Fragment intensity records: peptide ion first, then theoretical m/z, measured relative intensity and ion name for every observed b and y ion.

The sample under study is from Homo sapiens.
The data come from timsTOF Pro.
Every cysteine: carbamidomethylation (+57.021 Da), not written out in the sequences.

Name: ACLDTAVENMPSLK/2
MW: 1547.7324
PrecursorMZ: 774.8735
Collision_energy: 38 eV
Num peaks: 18
232.075 601 b2
345.159 622 b3
347.229 413 y3
444.282 731 y4
460.186 876 b4
561.234 709 b5
575.322 753 y5
632.271 992 b6
689.365 369 y6
818.408 999 y7
860.382 434 b8
917.476 644 y8
974.425 348 b9
988.513 818 y9
1089.561 760 y10
1105.465 796 b10
1204.588 528 y11
1317.672 586 y12

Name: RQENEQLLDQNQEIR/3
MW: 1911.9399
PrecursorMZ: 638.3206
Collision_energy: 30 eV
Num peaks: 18
288.203 621 y2
414.210 540 b3
417.246 505 y3
449.723 378 b7^2
451.720 145 y7^2
528.253 401 b4
564.804 639 y9^2
657.295 465 b5
659.347 999 y5
785.354 935 b6
787.406 575 y6
813.379 598 b13^2
898.438 685 b7
902.433 691 y7
1011.522 546 b8
1015.517 378 y8
1126.549 598 b9
1128.601 453 y9

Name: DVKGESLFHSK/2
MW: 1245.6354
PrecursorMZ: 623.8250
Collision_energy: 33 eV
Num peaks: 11
234.145 670 y2
371.204 583 y3
518.272 478 y4
529.262 701 b5
718.388 453 y6
847.431 534 y7
876.446 887 b8
904.452 999 y8
1013.505 242 b9
1032.547 136 y9
1100.537 472 b10

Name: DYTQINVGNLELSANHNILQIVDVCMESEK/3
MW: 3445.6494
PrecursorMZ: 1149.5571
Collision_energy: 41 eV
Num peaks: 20
380.145 556 b3
508.204 900 b4
621.288 430 b5
623.271 582 y5
735.331 873 b6
783.301 522 y6
834.399 933 b7
882.370 490 y7
891.421 457 b8
997.396 721 y8
1000.482 820 y17^2
1096.465 258 y9
1100.541 490 y19^2
1165.062 549 y20^2
1176.103 999 b21^2
1307.136 463 y23^2
1337.608 291 y11
1356.670 596 y24^2
1413.692 655 y25^2
1450.692 622 y12

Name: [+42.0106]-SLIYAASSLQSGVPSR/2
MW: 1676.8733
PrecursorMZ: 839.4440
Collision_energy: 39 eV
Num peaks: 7
359.204 999 y3
602.326 784 y6
730.384 446 y7
843.468 768 y8
930.500 492 y9
1017.532 238 y10
1088.569 638 y11

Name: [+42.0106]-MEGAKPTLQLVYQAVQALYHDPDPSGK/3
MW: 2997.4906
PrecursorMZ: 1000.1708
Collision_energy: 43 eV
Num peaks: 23
360.122 560 b3
388.219 546 y4
556.294 712 b10^2
600.288 639 y11^2
600.299 288 y6
605.829 826 b11^2
715.326 503 y7
749.370 798 y14^2
786.908 453 b14^2
813.400 927 y15^2
852.385 597 y8
992.532 740 b18^2
998.498 762 b9
1001.007 999 y18^2
1015.448 158 y9
1128.532 618 y10
1142.593 712 b20^2
1199.569 481 y11
1200.107 805 b21^2
1284.677 431 y23^2
1327.628 72 y12
1426.700 129 y13
1501.772 683 b13

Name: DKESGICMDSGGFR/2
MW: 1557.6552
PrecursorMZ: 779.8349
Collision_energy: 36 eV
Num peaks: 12
244.129 999 b2
373.172 602 b3
460.204 333 b4
523.262 508 y5
630.309 403 b6
638.289 391 y6
769.330 736 y7
929.360 415 y8
1042.444 310 y9
1099.466 631 y10
1186.498 497 y11
1315.541 579 y12

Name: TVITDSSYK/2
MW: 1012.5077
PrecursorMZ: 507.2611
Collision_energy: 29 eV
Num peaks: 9
201.123 373 b2
310.176 244 y2
397.208 196 y3
484.240 440 y4
599.267 331 y5
700.315 618 y6
704.346 219 b7
813.399 999 y7
912.467 73 y8

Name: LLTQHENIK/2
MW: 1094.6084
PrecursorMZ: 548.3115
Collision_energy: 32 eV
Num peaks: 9
374.240 680 y3
503.282 714 y4
640.341 940 y5
722.383 302 b6
768.400 982 y6
836.426 411 b7
869.448 999 y7
949.510 562 b8
982.532 504 y8

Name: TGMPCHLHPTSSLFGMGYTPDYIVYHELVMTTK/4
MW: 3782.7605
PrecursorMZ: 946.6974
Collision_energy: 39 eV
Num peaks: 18
480.249 654 y4
610.271 647 b11^2
653.787 855 b12^2
710.329 999 b13^2
748.895 697 y12^2
812.374 474 b15^2
854.934 762 y14^2
877.894 589 b16^2
905.458 798 y15^2
906.405 395 b17^2
934.402 331 b8
958.503 410 y8
1015.501 431 y17^2
1109.532 575 y19^2
1183.066 719 y20^2
1219.535 388 b11
1220.634 223 y10
1566.719 345 b14

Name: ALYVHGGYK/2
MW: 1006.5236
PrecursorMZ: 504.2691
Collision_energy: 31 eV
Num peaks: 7
367.198 397 y3
424.219 340 y4
561.278 999 y5
584.319 224 b5
660.346 253 y6
823.410 514 y7
936.494 210 y8

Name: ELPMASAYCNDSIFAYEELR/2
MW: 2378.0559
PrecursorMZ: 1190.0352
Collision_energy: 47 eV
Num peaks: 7
542.264 382 b5
546.288 265 y4
629.296 999 b6
700.333 413 b7
927.457 413 y7
1040.541 493 y8
1242.600 432 y10

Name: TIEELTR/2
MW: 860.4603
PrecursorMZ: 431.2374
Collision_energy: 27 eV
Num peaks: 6
276.167 391 y2
389.251 724 y3
473.224 625 b4
518.293 292 y4
647.336 999 y5
760.420 382 y6

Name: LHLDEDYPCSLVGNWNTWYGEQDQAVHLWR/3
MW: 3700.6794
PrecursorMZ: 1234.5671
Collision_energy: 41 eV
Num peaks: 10
364.234 589 b3
611.341 372 y4
641.320 976 y10^2
669.831 829 y11^2
710.410 728 y5
723.331 790 b6
886.394 387 b7
1024.532 287 y8
1236.596 999 y20^2
1408.654 441 y23^2